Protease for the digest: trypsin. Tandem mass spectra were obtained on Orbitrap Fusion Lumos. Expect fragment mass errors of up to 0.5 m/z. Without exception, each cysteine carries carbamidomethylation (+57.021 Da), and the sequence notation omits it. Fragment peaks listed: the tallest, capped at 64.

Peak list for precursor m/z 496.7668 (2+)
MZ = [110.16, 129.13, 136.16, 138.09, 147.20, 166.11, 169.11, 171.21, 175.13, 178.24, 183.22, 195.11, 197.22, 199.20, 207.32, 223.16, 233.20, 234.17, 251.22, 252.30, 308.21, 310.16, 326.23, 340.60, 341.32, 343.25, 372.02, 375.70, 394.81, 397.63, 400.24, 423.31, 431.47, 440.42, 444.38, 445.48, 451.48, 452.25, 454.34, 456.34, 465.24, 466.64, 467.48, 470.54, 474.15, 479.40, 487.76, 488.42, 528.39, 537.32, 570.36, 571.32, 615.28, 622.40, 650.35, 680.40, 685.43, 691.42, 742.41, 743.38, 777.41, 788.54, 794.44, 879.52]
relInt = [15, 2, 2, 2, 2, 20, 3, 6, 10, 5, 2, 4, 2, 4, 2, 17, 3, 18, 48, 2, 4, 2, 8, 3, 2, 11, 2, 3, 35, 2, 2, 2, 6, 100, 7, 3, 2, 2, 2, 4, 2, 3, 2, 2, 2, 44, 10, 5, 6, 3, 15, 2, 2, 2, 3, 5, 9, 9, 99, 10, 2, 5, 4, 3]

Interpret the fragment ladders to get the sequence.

Precursor record: m/z 496.7668 | charge 2+ | neutral mass 991.519 Da.

y ladder, read from the C-terminal end, beginning with water plus a proton (19.018):
y1 175.13: +156.11 = R
y3 343.25: +168.12 = a gap (could be A + P, in either order)
y4 456.34: +113.09 = L/I
y5 570.36: +114.02 = N
y6 685.43: +115.07 = D
y7 742.41: +56.98 = G
y8 879.52: +137.11 = H
MH+ exceeds the last y ion by 113.01, corresponding to L/I

The b series is read from the N-terminus and starts from a proton (1.007):
b2 251.22: +250.21 = a gap (could be H + L/I, or S + Y, in either order)
b3 308.21: +56.99 = G
b5 537.32: +229.11 = a gap (could be D + N, or K/Q + T, in either order)
b6 650.35: +113.03 = L/I
Remainder from the last b ion to MH+ minus water: 324.17 = an open gap

Sequence with mass gaps: LHGDNL{168.12}R. Mass does not tell L from I, so L stands for either.

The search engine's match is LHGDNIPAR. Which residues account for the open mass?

Gap 168.12 -> PA (168.090)
Peptide mass: 991.520 Da (calculated).

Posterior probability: 99%
Marked peaks: 110.16 Imm-H, 175.13 y1, 223.16 a2, 233.20 b2-H2O, 234.17 b2-NH3, 251.22 b2, 308.21 b3, 326.23 y3-NH3, 343.25 y3, 440.42 y8²⁺, 456.34 y4, 487.76 p-H2O²⁺, 537.32 b5, 570.36 y5, 571.32 y5 13C, 650.35 b6, 685.43 y6, 742.41 y7, 743.38 y7 13C, 879.52 y8